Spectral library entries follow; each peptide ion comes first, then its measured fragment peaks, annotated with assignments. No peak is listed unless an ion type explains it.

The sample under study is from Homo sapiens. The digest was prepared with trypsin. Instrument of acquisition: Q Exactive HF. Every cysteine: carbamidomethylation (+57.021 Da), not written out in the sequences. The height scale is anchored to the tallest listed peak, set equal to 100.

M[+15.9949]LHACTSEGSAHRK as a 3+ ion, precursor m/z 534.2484
[129.102]=38 <y1-H2O>
[147.113]=14 <y1>
[181.108]=5 <internal HA-CO>
[199.071]=7 <internal SE-H2O>
[209.104]=23 <internal HA>
[217.083]=4 <internal SE>
[220.641]=17 <y3(2+)>
[233.132]=53 <a2>
[251.150]=6 <internal LH>
[256.159]=5 <y4(2+)>
[299.675]=8 <y5(2+)>
[303.214]=8 <y2>
[315.129]=7 <b5(2+)>
[319.179]=5 <y6-H2O(2+)>
[328.185]=26 <y6(2+)>
[334.187]=16 <b3-CH4SO>
[380.176]=4 <b3-H2O>
[398.188]=27 <b3>
[400.165]=6 <b7-H2O(2+)>
[436.217]=5 <y8(2+)>
[440.276]=36 <y3>
[447.542]=5 <y12(3+)>
[469.222]=17 <b4>
[511.315]=37 <y4>
[566.763]=8 <y10(2+)>
[598.345]=30 <y5>
[602.283]=29 <y11(2+)>
[629.253]=16 <b5>
[637.349]=6 <y6-H2O>
[638.335]=15 <y6-NH3>
[655.367]=100 <y6>
[670.811]=43 <y12(2+)>
[712.295]=7 <b6-H2O>
[730.298]=21 <b6>
[766.396]=15 <y7-H2O>
[784.410]=38 <y7>
[817.334]=17 <b7>
[871.434]=25 <y8>
[946.386]=7 <b8>
[972.479]=6 <y9>
[1132.508]=6 <y10>
Assignment confidence: confident, 99%

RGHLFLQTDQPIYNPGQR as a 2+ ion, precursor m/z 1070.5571
[157.108]=2 <y1-H2O>
[175.119]=12 <y1>
[283.138]=2 <internal PGQ>
[440.225]=15 <y4-NH3>
[457.250]=12 <y4>
[554.267]=7 <y5-NH3>
[571.296]=2 <y5>
[724.425]=2 <b6>
[944.500]=9 <y8>
[1051.529]=8 <b9-NH3>
[1055.523]=13 <y9-NH3>
[1061.556]=9 <parent-H2O(2+)>
[1062.041]=55 <parent-NH3(2+)>
[1068.557]=100 <b9>
[1187.580]=2 <y10>
[1196.606]=11 <b10>
[1406.746]=3 <b12>
[1529.769]=2 <y13>
[1569.828]=7 <b13>
[1683.867]=18 <b14>
[1965.998]=5 <b17>
[1967.000]=7 <y17-NH3>
[1983.970]=7 <y17>
Assignment confidence: confident, 99%

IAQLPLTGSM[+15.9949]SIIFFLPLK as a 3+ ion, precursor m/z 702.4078
[147.113]=17 <y1>
[157.134]=10 <a2>
[183.149]=24 <internal LP-CO>
[185.128]=15 <b2>
[187.145]=3 <internal LT-CO>
[197.128]=5 <internal LT-H2O>
[200.103]=11 <internal AQ>
[211.144]=24 <internal LP>
[214.155]=9 <internal QL-CO>
[215.139]=3 <internal LT>
[233.165]=10 <internal IF-CO>
[242.149]=3 <internal QL>
[260.196]=8 <y2>
[261.160]=13 <internal IF>
[267.149]=2 <internal FF-CO>
[285.193]=2 <a3>
[294.180]=3 <internal PLT-H2O>
[295.143]=5 <internal FF>
[312.191]=6 <internal PLT>
[313.187]=89 <b3>
[339.241]=2 <y3-H2O>
[357.249]=100 <y3>
[369.211]=2 <internal PLTG>
[398.277]=9 <a4>
[408.227]=14 <internal IFF>
[426.271]=25 <b4>
[456.244]=2 <internal PLTGS>
[470.334]=24 <y4>
[523.326]=5 <b5>
[617.402]=26 <y5>
[618.396]=8 <b6-H2O>
[636.402]=6 <b6>
[737.453]=6 <b7>
[764.470]=54 <y6>
[831.465]=6 <y15-H2O(2+)>
[840.470]=6 <y15(2+)>
[863.492]=2 <b9-H2O>
[877.555]=75 <y7>
[888.495]=2 <y16-NH3(2+)>
[990.627]=8 <y8>
[1028.540]=2 <b10>
[1077.682]=16 <y9>
[1097.567]=12 <b11-H2O>
[1115.571]=9 <b11>
[1224.694]=2 <y10>
[1228.663]=2 <b12>
[1469.812]=5 <y13>
Assignment confidence: confident, 99%

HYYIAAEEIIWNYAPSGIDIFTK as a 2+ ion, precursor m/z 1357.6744
[248.159]=6 <y2>
[273.133]=22 <a2>
[301.128]=48 <b2>
[327.135]=4 <internal YY>
[395.225]=16 <y3>
[446.181]=23 <b3-H2O>
[464.190]=30 <b3>
[470.223]=15 <internal PSGID>
[508.312]=19 <y4>
[549.280]=5 <a4>
[577.274]=28 <b4>
[583.304]=4 <internal PSGIDI>
[620.318]=4 <a5>
[623.335]=11 <y5>
[648.312]=29 <b5>
[719.339]=21 <b6>
[793.440]=10 <y7>
[848.391]=24 <b7>
[880.463]=4 <y8>
[977.538]=100 <y9>
[1048.558]=38 <y10>
[1062.514]=4 <a9>
[1090.514]=66 <b9>
[1203.601]=54 <b10>
[1211.628]=20 <y11>
[1325.664]=30 <y12>
[1389.677]=23 <b11>
[1503.714]=15 <b12>
[1511.753]=47 <y13>
[1624.830]=36 <y14>
[1648.760]=4 <b13-H2O>
[1666.772]=16 <b13>
[1737.847]=33 <b14>
[1866.948]=9 <y16>
[1995.983]=15 <y17>
[2067.042]=14 <y18>
[2138.042]=18 <y19>
[2414.247]=10 <y21>
Assignment confidence: confident, 99%

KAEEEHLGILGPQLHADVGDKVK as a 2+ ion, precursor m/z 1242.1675
[374.275]=24 <y3>
[489.296]=17 <y4>
[546.323]=18 <y5>
[645.393]=100 <y6>
[724.323]=19 <b6>
[837.406]=74 <b7>
[894.424]=18 <b8>
[968.524]=22 <y9>
[1007.514]=87 <b9>
[1120.589]=88 <b10>
[1160.603]=27 <b11-NH3>
[1169.113]=23 <b22(2+)>
[1177.602]=23 <b11>
[1233.148]=62 <parent-H2O(2+)>
[1363.726]=88 <y13>
[1476.804]=57 <y14>
[1646.922]=83 <y16>
[1838.927]=60 <b17>
Assignment confidence: confident, 99%